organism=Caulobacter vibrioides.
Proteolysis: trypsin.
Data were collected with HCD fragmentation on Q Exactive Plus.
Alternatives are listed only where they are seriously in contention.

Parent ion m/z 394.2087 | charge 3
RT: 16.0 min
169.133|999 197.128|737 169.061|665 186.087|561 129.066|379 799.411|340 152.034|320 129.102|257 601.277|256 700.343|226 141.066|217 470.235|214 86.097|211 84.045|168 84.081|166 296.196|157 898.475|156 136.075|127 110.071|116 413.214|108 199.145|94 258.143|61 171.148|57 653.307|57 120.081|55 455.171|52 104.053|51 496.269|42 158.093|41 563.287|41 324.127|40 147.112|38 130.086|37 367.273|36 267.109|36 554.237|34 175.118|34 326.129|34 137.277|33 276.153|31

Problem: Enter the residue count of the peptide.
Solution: 11 residues long.

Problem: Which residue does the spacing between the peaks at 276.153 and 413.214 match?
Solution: A difference of 137.061 is observed; it matches histidine (H), residue mass 137.059.

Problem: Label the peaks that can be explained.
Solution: y1 +K (147.112), y2 +E (276.153), y3 +H (413.214), y4 +G (470.235), y5 +M (601.277), y6 +V (700.343), y7 +V (799.411), y8 +V (898.475), b2 +GQ (186.087), y1-H2O (129.102), y1-NH3 (130.086), y2-H2O (258.143), b2-NH3 (169.061), a2 (158.093), internal PVV (296.196), internal GHE (324.127), internal MGH (326.129), internal MGHE (455.171), E-H2O immonium (84.045), K-NH3 immonium (84.081), M immonium (104.053), H immonium (110.071)

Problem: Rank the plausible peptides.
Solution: GQPVVVMGHEK
Assignment confidence: almost certain
Alternative assignments: none

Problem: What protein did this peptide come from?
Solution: Acetyl-coenzyme A carboxylase carboxyl transferase subunit alpha (accA, B8H2N7), residues 108 to 118.